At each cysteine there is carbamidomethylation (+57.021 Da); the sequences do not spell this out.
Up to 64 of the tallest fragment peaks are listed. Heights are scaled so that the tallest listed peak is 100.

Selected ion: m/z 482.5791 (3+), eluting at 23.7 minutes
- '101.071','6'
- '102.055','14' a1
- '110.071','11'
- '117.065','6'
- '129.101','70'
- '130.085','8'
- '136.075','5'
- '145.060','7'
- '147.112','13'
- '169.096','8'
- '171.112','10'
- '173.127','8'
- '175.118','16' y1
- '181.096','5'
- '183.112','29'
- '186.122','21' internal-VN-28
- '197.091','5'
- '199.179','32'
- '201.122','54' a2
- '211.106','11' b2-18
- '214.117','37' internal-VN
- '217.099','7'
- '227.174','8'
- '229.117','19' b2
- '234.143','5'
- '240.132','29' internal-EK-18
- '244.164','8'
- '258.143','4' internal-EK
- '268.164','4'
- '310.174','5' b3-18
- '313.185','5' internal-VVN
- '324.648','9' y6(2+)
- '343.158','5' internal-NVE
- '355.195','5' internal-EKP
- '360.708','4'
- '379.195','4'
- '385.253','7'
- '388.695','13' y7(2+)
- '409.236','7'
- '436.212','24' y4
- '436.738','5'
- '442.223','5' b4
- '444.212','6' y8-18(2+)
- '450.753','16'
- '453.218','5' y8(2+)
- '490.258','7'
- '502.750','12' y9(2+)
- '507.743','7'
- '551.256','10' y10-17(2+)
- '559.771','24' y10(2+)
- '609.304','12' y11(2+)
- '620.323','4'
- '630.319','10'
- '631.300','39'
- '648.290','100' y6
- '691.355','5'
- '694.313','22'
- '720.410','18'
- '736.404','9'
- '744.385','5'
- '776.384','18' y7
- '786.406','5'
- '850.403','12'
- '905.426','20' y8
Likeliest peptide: EVVNVEKPDSSSR (99%)
Molecular formula: C59H100N18O24 | Monoisotopic mass: 1444.7158 Da | Explained intensity: 52% | Bonds covered: 8 of 12 | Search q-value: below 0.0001 | Taxon: Sparus aurata | Neutral mass: 1444.715 Da

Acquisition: Species: Sparus aurata. Recorded for this sample: material: skin mucus; treatment: repeated net-handling. Digest: trypsin. The mass spectrometer was Q Exactive.